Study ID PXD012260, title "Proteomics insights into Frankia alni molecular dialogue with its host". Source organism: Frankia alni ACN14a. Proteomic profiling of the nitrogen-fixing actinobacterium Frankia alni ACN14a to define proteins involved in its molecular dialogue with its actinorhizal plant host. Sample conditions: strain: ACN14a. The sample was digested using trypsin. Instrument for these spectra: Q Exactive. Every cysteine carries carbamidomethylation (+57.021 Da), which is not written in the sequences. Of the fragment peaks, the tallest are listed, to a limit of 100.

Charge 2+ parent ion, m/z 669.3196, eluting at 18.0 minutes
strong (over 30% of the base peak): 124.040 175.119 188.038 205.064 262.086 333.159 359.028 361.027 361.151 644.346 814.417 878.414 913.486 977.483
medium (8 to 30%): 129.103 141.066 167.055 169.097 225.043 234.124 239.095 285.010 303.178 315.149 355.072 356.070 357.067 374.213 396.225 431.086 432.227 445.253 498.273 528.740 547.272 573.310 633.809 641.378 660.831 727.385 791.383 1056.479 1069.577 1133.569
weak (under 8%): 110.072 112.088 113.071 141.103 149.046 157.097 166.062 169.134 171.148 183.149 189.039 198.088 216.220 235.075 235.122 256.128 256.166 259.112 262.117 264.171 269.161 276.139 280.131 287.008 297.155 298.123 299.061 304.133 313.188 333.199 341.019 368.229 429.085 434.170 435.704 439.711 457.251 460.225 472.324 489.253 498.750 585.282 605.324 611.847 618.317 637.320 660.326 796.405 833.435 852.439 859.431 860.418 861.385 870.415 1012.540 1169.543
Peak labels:
112.088,imm(R-NH3)
141.066,b2-CH4SO+
175.119,y1+
198.088,b3-CH4SO+
205.064,b2+
256.166,internal-GVV
262.086,b3+
297.155,b4-CH4SO+
303.178,y2+
304.133,internal-M[+15.9949]GV
333.159,a4+
361.151,b4+
374.213,y3+
396.225,b5-CH4SO+
432.227,a5+
434.170,internal-SM[+15.9949]AQ
439.711,y8++
445.253,y4+
460.225,b5+
573.310,y5+
637.320,parent-CH4SO++
644.346,y6+
727.385,y7-CH4SO+
791.383,y7+
814.417,y8-CH4SO+
861.385,y8-NH3+
878.414,y8+
913.486,y9-CH4SO+
977.483,y9+
1069.577,y11-CH4SO+
1133.569,y11+
Putative IDs:
1. GM[+15.9949]GVVSM[+15.9949]AQAAQR: high, 99%
Mods: oxidation on M2 and oxidation on M7
Monoisotopic mass: 1336.6228 Da
Error: +1.4 ppm
Share of listed intensity explained: 60%
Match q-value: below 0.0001
Source protein: Oxidoreductase (FRAAL4040, Q0RII6)
Protein positions: 140-152
Measured neutral mass: 1336.625 Da
Order taken from the database: G1-M2